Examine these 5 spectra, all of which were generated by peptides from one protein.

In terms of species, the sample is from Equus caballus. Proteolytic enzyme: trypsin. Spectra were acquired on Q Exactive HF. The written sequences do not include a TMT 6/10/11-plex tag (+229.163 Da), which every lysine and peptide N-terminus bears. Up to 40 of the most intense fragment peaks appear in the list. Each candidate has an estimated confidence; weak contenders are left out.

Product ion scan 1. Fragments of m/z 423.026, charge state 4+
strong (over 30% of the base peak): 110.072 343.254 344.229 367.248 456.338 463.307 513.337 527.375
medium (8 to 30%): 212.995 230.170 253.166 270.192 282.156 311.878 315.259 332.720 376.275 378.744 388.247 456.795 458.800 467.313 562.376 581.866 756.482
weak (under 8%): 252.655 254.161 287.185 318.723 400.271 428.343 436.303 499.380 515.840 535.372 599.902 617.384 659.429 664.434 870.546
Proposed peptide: LLAHIRPPVSK - 99%
What each peak is: 110.072 [imm(H)], 230.170 [whole tag], 254.161 [internal RP], 270.192 [internal IR], 311.878 [b6^3], 315.259 [a1], 332.720 [b4^2], 343.254 [b1], 344.229 [b7^3], 367.248 [internal IRP], 376.275 [y1], 378.744 [y5^2], 388.247 [y8^3], 428.343 [a2], 456.338 [b2], 456.795 [y6^2], 458.800 [b6-NH3^2], 463.307 [y2], 467.313 [b6^2], 499.380 [a3], 513.337 [y7^2], 515.840 [b7^2], 527.375 [b3], 562.376 [y3], 581.866 [y8^2], 617.384 [y9^2], 659.429 [y4], 664.434 [b4], 756.482 [y5]

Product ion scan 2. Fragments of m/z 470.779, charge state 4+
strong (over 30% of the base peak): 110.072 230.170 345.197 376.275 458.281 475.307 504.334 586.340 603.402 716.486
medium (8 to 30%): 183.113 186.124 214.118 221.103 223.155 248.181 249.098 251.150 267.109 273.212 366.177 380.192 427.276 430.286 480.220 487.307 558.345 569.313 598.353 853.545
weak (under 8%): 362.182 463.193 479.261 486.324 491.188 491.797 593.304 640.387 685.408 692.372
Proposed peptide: DLQVNVEHLVQK - 99%
What each peak is: 110.072 [imm(H)], 186.124 [internal VN-CO], 214.118 [internal VN], 223.155 [internal HL-CO], 230.170 [whole tag], 249.098 [internal EH-H2O], 251.150 [internal HL], 267.109 [internal EH], 345.197 [b1], 362.182 [internal EHL-H2O], 366.177 [internal VEH], 376.275 [y1], 380.192 [internal EHL], 427.276 [y5^2], 430.286 [a2], 458.281 [b2], 479.261 [internal VEHL], 480.220 [internal NVEH], 486.324 [y2-H2O], 487.307 [y2-NH3], 491.797 [y6^2], 504.334 [y2], 558.345 [a3], 569.313 [b3-NH3], 586.340 [b3], 598.353 [y8^2], 603.402 [y3], 685.408 [b4], 716.486 [y4], 853.545 [y5]

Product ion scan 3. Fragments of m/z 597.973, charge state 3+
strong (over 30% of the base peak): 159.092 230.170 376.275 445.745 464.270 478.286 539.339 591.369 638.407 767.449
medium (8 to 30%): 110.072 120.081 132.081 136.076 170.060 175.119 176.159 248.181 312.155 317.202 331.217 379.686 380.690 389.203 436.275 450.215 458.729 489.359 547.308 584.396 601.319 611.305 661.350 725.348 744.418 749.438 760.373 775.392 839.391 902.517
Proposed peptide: SFM(+15.99)NNWEVYK - 99%
What each peak is: 120.081 [imm(F)], 136.076 [imm(Y)], 159.092 [imm(W)], 230.170 [whole tag], 317.202 [b1], 376.275 [y1], 436.275 [a2], 464.270 [b2], 539.339 [y2], 547.308 [b3-CH4SO], 611.305 [b3], 638.407 [y3], 661.350 [b4-CH4SO], 725.348 [b4], 749.438 [y4-H2O], 767.449 [y4], 775.392 [b5-CH4SO], 839.391 [b5]

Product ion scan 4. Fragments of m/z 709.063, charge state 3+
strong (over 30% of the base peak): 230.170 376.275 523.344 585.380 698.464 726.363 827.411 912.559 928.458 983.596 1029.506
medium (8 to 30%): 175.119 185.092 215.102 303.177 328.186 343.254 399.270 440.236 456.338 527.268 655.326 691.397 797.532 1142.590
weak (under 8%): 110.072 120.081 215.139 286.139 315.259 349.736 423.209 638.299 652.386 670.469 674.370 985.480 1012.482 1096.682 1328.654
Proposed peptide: IIEIVDAITTTAQSHQR - 99%
What each peak is: 110.072 [imm(H)], 175.119 [y1], 215.102 [internal VD], 215.139 [internal IT], 230.170 [whole tag], 286.139 [internal VDA], 303.177 [y2], 315.259 [a1], 328.186 [internal IVD], 343.254 [b1], 423.209 [y3-NH3], 440.236 [y3], 456.338 [b2], 527.268 [y4], 585.380 [b3], 638.299 [y5-NH3], 655.326 [y5], 670.469 [a4], 698.464 [b4], 726.363 [y6], 797.532 [b5], 827.411 [y7], 912.559 [b6], 928.458 [y8], 983.596 [b7], 1012.482 [y9-NH3], 1029.506 [y9], 1096.682 [b8], 1142.590 [y10], 1328.654 [y12]

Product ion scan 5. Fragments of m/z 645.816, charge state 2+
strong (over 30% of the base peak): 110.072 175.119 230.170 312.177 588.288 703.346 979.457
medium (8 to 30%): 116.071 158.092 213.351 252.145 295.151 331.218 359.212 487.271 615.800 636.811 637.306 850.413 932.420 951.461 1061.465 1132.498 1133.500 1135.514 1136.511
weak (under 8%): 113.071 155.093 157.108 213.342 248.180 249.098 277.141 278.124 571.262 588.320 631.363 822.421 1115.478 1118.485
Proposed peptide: EQTDFEHR - 99%
What each peak is: 110.072 [imm(H)], 157.108 [y1-H2O], 158.092 [y1-NH3], 175.119 [y1], 230.170 [whole tag], 295.151 [y2-NH3], 312.177 [y2], 331.218 [a1], 359.212 [b1], 487.271 [b2], 571.262 [y4-NH3], 588.288 [y4], 588.320 [b3], 636.811 [p-H2O^2], 637.306 [p-NH3^2], 703.346 [b4], 822.421 [a5], 850.413 [b5], 932.420 [y7], 951.461 [a6], 979.457 [b6]

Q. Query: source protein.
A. ATP-dependent 6-phosphofructokinase, muscle type (PFKM, Q867C9).

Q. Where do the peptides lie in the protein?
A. IIEIVDAITTTAQSHQR (185-201), SFMNNWEVYK (377-386), LLAHIRPPVSK (387-397), DLQVNVEHLVQK (604-615), EQTDFEHR (728-735).

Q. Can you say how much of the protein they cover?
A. 7% (58 of 780 residues).